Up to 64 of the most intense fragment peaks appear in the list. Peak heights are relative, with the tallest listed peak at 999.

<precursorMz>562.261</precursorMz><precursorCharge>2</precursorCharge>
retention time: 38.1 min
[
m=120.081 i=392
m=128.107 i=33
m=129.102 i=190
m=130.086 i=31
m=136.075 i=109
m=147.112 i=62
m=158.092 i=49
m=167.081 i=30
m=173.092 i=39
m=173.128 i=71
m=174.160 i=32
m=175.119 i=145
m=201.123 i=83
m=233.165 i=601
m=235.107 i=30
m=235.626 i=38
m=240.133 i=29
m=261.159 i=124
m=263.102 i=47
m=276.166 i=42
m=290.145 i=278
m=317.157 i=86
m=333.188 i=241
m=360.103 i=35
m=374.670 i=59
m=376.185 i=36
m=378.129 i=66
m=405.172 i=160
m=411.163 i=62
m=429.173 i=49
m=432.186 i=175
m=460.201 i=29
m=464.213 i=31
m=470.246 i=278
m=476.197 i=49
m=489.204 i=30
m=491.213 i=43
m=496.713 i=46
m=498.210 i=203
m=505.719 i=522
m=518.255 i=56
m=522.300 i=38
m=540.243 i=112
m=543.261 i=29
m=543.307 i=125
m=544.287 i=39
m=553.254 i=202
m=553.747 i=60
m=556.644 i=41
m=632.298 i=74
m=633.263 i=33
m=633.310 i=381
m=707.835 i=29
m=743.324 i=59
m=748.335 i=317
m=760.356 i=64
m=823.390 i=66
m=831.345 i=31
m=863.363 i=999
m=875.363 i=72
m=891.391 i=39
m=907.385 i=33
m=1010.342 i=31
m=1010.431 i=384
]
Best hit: LFDDYHGTR
Estimated confidence: 99%
Close rivals: nothing close
Elemental formula: C50H70N14O16; Calculated mass: 1122.5094 Da; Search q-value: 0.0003; Species: Candida albicans; Neutral mass: 1122.507 Da
Marked peaks:
120.081 Imm-F
136.075 Imm-Y
158.092 y1-NH3
175.119 y1
233.165 a2
235.107 internal-FD-CO
235.626 y4^2
261.159 b2
263.102 internal-FD
276.166 y2
317.157 y5^2
333.188 y3
374.670 y6^2
376.185 b3
378.129 internal-FDD
432.186 y7^2
470.246 y4
491.213 b4
496.713 y8-H2O^2
505.719 y8^2
553.254 parent-H2O^2
553.747 parent-NH3^2
633.310 y5
748.335 y6
863.363 y7
1010.431 y8

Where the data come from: Taxonomy: Candida albicans. Conditions of this sample: strain: SC5314; material: biofilm-derived extracellular vesicles; medium: RPMI 1640 with HEPES; time: 48 h biofilm growth. Digestion of the proteins employed trypsin. Spectra were acquired on Q Exactive HF.